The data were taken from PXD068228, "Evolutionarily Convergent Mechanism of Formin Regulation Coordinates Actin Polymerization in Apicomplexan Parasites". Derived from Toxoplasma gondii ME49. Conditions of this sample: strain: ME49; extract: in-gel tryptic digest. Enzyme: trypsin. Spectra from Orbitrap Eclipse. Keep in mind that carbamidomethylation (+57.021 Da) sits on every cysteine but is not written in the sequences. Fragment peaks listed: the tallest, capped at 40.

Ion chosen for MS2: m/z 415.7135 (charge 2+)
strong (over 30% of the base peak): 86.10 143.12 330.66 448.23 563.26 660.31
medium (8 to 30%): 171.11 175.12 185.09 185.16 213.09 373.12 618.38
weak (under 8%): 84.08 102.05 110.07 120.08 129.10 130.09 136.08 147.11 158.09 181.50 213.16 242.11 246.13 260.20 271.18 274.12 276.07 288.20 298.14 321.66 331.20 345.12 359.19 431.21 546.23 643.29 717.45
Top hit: GLPDCLR
Match confidence: 99%
Alternative assignments: -
Molecular formula: C34H59N11O11S | Calculated mass: 829.4116 Da | Matched intensity: 87% | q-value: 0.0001 | Source protein: Immune mapped protein 2 N-terminal domain-containing protein (TGME49_276930, A0A125YPT5) | Position in protein: 2-8 | Observed mass: 829.412 Da
Peak labels: L/I immonium (86.10), a2 (143.12), y1-NH3 (158.09), b2 (171.11), y1 (175.12), internal PD-CO (185.09), internal PD (213.09), internal CL-CO (246.13), y2-NH3 (271.18), internal CL (274.12), internal DC (276.07), y2 (288.20), y5-H2O++ (321.66), y5++ (330.66), internal PDC (373.12), y3-NH3 (431.21), y3 (448.23), y4-NH3 (546.23), y4 (563.26), y5-NH3 (643.29), y5 (660.31)